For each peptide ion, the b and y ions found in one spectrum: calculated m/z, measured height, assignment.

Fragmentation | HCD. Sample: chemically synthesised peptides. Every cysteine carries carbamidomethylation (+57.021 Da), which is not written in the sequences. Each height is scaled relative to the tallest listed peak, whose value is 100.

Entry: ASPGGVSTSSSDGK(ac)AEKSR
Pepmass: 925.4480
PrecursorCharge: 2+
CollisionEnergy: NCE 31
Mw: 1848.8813
mz: [175.119,370.172,390.246,469.241,590.326,691.331,769.376,797.887,817.453,846.413,889.929,932.480,1019.512,1106.544,1193.576,1294.623,1381.655,1594.767]
relInt: [2,1,5,2,4,6,6,2,13,100,8,2,6,10,11,11,20,2]
annotation: ["y1","b5","y3","b6","y5","y13^2","y15^2","y16^2","y7","y17^2","y18^2","y8","y9","y10","y11","y12","y13","y16"]

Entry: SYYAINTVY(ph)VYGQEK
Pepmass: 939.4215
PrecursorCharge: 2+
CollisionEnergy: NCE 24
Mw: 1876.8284
mz: [147.113,251.103,414.166,461.235,485.203,598.287,624.299,640.782,697.324,712.330,723.367,813.378,814.374,966.397,1065.465,1166.513,1280.556,1393.640,1464.677]
relInt: [3,18,53,19,76,23,19,3,4,7,13,9,21,62,35,46,100,25,25]
annotation: ["y1","b2","b3","y4","b4","b5","y5","y10^2","y11^2","b6","y6","b7","y13^2","y7","y8","y9","y10","y11","y12"]

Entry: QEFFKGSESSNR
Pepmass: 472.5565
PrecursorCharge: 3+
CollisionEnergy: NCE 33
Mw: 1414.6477
mz: [175.119,232.117,258.108,289.162,376.194,405.177,432.712,463.226,506.246,579.781,592.269,644.302,679.301,736.322,864.417,1011.485]
relInt: [14,4,5,10,32,2,53,90,39,22,26,5,23,100,17,3]
annotation: ["y1","y4^2","b2","y2","y3","b3","y8^2","y4","y9^2","y10^2","y5","y11^2","y6","y7","y8","y9"]

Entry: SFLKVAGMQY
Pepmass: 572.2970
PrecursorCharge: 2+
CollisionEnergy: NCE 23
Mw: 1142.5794
mz: [182.081,235.108,310.140,348.192,417.731,441.180,455.247,476.287,481.760,498.202,528.781,569.239,575.355,646.392,668.307,703.414,796.402,834.454,909.486,962.513]
relInt: [72,67,43,19,11,7,6,7,60,20,3,11,18,62,9,24,30,100,60,74]
annotation: ["y1","b2","y2","b3","b8^2","y3","y8^2","b4","b9^2","y4","y9^2","y5","b5","b6","y6","b7","y7","b8","y8","b9"]

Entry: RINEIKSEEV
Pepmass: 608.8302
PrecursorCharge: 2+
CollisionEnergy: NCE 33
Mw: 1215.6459
mz: [118.086,247.129,270.192,376.171,384.235,421.248,463.203,485.769,513.278,550.291,591.298,626.362,704.383,754.457,841.489,970.532,1099.574]
relInt: [9,10,3,2,6,18,3,28,66,36,16,100,4,78,13,16,2]
annotation: ["y1","y2","b2","y3","b3","b7^2","y4","b8^2","b4","b9^2","y5","b5","y6","b6","b7","b8","b9"]

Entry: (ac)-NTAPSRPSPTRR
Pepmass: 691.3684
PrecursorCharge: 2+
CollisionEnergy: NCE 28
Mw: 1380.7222
mz: [175.119,258.108,329.146,435.257,527.299,562.818,604.313,713.405,1207.618]
relInt: [100,3,1,1,2,2,13,2,23]
annotation: ["y1","b2","b3","y7^2","y9^2","y10^2","b11^2","y6","b11"]

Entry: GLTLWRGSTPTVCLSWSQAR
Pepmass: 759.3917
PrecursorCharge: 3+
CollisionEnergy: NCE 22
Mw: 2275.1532
mz: [171.113,175.119,246.156,272.160,367.683,374.215,461.247,504.240,553.774,571.324,585.817,635.351,647.326,652.824,703.348,715.366,734.358,771.909,815.424,847.442,946.465,972.526,1003.007,1007.473,1053.531,1069.579,1170.627,1269.695]
relInt: [6,6,8,6,5,12,33,16,11,8,6,14,42,28,48,23,100,27,19,34,25,30,11,39,9,45,9,14]
annotation: ["b2","y1","y2","b3","y6^2","y3","y4","y8^2","y9^2","b5","b11^2","b12^2","y5","y11^2","y12^2","b13^2","y6","b14^2","b15^2","y7","y16^2","b9","y17^2","y8","y18^2","b10","b11","b12"]

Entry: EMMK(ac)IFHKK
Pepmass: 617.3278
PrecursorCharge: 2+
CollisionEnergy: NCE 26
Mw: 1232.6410
mz: [147.113,261.090,275.208,412.267,421.766,487.286,552.806,559.335,562.236,672.419,842.525,959.448,973.565,1087.543]
relInt: [59,45,47,33,13,100,76,79,25,82,60,15,89,38]
annotation: ["y1","b2","y2","y3","y6^2","y7^2","y8^2","y4","b4","y5","y6","b7","y7","b8"]

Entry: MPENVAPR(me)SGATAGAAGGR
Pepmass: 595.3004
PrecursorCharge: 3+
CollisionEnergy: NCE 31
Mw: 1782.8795
mz: [175.119,229.101,289.162,358.143,360.199,431.236,472.186,488.258,523.279,559.295,571.254,571.805,607.323,642.292,656.858,660.342,713.879,778.400,788.401,826.927,875.433]
relInt: [2,6,1,11,3,2,4,11,2,5,4,42,95,2,37,2,96,100,2,96,2]
annotation: ["y1","b2","y3","b3","y4","y5","b4","y6","y12^2","y7","b5","y13^2","y14^2","b6","y15^2","y8","y16^2","y17^2","y10","y18^2","y11"]

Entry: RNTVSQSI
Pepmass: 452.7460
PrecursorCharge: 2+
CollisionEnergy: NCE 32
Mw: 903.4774
mz: [132.102,219.134,236.137,271.151,279.653,372.199,387.199,471.267,558.299,686.358,773.390]
relInt: [65,75,8,8,6,43,8,67,66,100,43]
annotation: ["y1","y2","b4^2","b2","b5^2","b3","b7^2","b4","b5","b6","b7"]

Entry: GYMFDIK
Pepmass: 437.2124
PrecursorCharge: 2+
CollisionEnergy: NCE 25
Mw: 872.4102
mz: [147.113,221.092,260.197,327.170,352.133,375.224,408.702,522.292,653.333]
relInt: [5,23,22,5,2,6,3,35,100]
annotation: ["y1","b2","y2","y5^2","b3","y3","y6^2","y4","y5"]

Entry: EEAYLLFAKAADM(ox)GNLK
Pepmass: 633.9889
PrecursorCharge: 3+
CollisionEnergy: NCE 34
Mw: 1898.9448
mz: [147.113,259.092,260.197,330.130,374.240,382.684,431.261,482.250,493.193,517.769,578.297,591.303,606.277,647.845,693.324,704.387,719.361,764.361,785.919,821.437,835.398,885.958,963.493,1034.530,1065.562,1181.598,1294.682]
relInt: [31,48,17,19,26,1,12,51,3,47,60,98,2,100,25,72,2,43,23,27,91,2,35,35,2,22,6]
annotation: ["y1","b2","y2","b3","y3","y7^2","y4","y9^2","b4","y10^2","y5","y11^2","b5","y12^2","y6","y13^2","b6","y7","y14^2","y15^2","y8","y16^2","y9","y10","b9","y11","y12"]

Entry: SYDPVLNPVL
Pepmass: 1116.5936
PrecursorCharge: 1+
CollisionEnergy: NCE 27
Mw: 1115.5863
mz: [231.170,328.223,366.130,442.266,463.182,555.350,562.251,675.335,751.471,789.378,886.430,985.499]
relInt: [3,46,15,45,15,7,30,60,26,100,10,11]
annotation: ["y2","y3","b3","y4","b4","y5","b5","b6","y7","b7","b8","b9"]

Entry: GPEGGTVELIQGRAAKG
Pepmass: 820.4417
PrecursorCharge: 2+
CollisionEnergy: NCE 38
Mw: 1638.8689
mz: [155.081,204.134,284.124,341.146,499.215,559.331,687.390,800.474,913.558,1042.600,1141.669,1242.716,1299.738,1356.759,1485.802]
relInt: [76,14,41,18,12,45,55,72,75,100,58,26,29,54,26]
annotation: ["b2","y2","b3","b4","b6","y6","y7","y8","y9","y10","y11","y12","y13","y14","y15"]